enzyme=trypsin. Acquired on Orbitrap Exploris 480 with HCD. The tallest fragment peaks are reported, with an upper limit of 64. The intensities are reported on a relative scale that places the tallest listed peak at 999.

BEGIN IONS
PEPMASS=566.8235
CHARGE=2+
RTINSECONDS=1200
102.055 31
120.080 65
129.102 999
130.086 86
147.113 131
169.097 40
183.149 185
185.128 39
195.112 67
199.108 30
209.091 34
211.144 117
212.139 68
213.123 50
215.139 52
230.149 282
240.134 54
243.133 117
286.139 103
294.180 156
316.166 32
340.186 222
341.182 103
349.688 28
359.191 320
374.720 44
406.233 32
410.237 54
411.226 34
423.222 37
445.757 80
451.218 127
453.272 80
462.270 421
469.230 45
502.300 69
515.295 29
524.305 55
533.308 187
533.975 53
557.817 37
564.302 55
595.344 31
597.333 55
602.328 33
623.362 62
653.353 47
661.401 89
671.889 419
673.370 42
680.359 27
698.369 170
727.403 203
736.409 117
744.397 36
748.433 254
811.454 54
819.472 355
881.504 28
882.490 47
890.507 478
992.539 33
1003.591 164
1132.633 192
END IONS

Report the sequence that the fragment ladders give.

The neutral mass of the precursor (m/z 566.8235, 2+) is 1131.632 Da.

Starting from water plus a proton (19.018), the y series reads from the C-terminus:
y1 147.113: +128.095 = K
y2 294.180: +147.067 = F
y4 462.270: +168.090 = tentatively A + P, order unknown
y5 533.308: +71.038 = A
y6 661.401: +128.093 = K
y7 748.433: +87.032 = S
y8 819.472: +71.039 = A
y9 890.507: +71.035 = A
y10 1003.591: +113.084 = L/I
Step from the final y ion to the whole peptide (MH+): 129.05 = E

That gives ELAASKA<gap 168.090>FK; these steps do not settle the rest. Read L as L or I.

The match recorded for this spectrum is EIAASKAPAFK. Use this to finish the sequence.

The gap of 168.090 is PA, calculated 168.090.
Whole peptide: calculated 1131.629 Da, measured 1131.632.

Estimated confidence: 0.99
Marked peaks: y1 +K (147.113); y2 +F (294.180); y4 +PA (462.270); y5 +A (533.308); y6 +K (661.401); y7 +S (748.433); y7²⁺ (374.720); y8 +A (819.472); y8²⁺ (410.237); y9 +A (890.507); y9²⁺ (445.757); y10 +I (1003.591); y10²⁺ (502.300); b2 +EI (243.133); y1-H2O (129.102); y1-NH3 (130.086); b9-H2O²⁺ (411.226); a1 (102.055); a2 (215.139); precursor-H2O²⁺ (557.817); precursor (1132.633); int. APA (240.134); int. PAF (316.166); immonium F (120.080)